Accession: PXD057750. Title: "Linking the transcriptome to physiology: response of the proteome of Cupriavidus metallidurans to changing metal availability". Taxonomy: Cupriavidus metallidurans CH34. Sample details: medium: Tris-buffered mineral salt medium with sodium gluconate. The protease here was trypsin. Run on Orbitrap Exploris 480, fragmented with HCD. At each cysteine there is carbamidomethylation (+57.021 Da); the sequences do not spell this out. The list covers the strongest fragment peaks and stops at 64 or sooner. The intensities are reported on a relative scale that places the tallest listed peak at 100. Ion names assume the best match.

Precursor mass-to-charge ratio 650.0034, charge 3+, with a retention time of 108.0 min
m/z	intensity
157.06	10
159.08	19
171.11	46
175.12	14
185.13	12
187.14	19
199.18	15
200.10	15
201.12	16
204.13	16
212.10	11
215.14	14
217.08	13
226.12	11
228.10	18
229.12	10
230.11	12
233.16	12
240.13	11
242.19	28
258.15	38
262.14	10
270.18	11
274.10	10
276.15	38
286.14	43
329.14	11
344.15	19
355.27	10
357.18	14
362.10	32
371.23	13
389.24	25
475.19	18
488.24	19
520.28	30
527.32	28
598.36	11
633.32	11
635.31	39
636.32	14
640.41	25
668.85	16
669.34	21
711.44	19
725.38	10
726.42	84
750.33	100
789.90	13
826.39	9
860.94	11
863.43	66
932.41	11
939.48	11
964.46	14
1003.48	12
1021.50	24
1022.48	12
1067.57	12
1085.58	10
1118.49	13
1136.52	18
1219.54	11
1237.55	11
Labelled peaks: y2 +EK = 276.15 | y3 +I = 389.24 | y4 +M = 520.28 | y5 +D = 635.31 | y6 +D = 750.33 | y7 +L = 863.43 | y8 +T = 964.46 | y9 +G = 1021.50 | y10 +D = 1136.52 | y11 +T = 1237.55 | b2 +LK = 242.19 | b3 +L = 355.27 | b5 +GD = 527.32 | b6 +I = 640.41 | b7 +A = 711.44 | b11 = 1085.58 | y2-H2O = 258.15 | y3-H2O = 371.23 | y9-H2O = 1003.48 | y10-H2O = 1118.49 | y11-H2O = 1219.54 | b11-H2O = 1067.57 | internal-GT = 159.08 | internal-LG = 171.11 | internal-IA = 185.13 | internal-TL-CO = 187.14 | internal-DI-CO = 201.12 | internal-TL = 215.14 | internal-TD = 217.08 | internal-DI = 229.12 | internal-TDG = 274.10 | internal-LGD = 286.14 | internal-LDD = 344.15 | internal-GDIA = 357.18 | internal-DDM = 362.10 | internal-LDDM = 475.19
Possible identities:
1) LKLGDIATDGTLDDMIEK | 99%
PTMs: none
Monoisotopic mass: 1946.9871 Da
Explained intensity: 67%
Cleavages seen: 14 of 17
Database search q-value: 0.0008
Species: Cupriavidus metallidurans
Observed mass: 1946.988 Da
Residues whose order the peaks leave open: L1-K2, G4-D5, E17-K18